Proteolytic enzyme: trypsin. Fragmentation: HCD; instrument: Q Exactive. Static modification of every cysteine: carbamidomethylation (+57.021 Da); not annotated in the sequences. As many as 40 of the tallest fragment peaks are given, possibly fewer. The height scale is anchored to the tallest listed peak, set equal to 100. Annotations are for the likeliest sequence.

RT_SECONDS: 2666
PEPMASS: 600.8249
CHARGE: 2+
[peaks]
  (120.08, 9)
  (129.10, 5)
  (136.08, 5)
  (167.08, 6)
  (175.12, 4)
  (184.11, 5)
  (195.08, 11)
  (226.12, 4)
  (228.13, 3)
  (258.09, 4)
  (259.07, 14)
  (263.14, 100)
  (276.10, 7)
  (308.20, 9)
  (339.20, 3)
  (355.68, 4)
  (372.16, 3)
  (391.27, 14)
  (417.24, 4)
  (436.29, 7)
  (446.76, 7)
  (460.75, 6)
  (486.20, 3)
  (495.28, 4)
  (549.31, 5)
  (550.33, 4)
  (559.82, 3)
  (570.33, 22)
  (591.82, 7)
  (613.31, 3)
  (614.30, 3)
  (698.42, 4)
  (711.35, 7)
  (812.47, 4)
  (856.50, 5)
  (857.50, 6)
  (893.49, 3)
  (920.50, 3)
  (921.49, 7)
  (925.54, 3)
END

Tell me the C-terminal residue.
Phenylalanine, F.

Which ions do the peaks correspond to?
y2 = 263.14, y5 = 570.33, y6 = 698.42, y8 = 925.54, b2 = 276.10, b2-H2O = 258.09, b2-NH3 = 259.07, b3-NH3 = 372.16, b4-NH3 = 486.20, b5-H2O = 613.31, b5-NH3 = 614.30, b6-NH3 = 711.35, b6-H2O++ = 355.68, b8-H2O = 920.50, b8-NH3 = 921.49, b8-H2O++ = 460.75, p-H2O++ = 591.82, internal LN = 228.13, internal PPL = 308.20, internal KPPL = 436.29, imm. F = 120.08

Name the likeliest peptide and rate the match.
1. QM(+15.99)LNKPPLPF [0.99]

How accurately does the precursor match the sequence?
The theoretical m/z is 600.8259, which gives an error of -1.7 ppm.

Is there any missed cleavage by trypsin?
Missed cleavages: none.

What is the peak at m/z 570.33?
m/z 570.33 is assigned as y5, that is, the last 5 residues (PPLPF), charge 1+.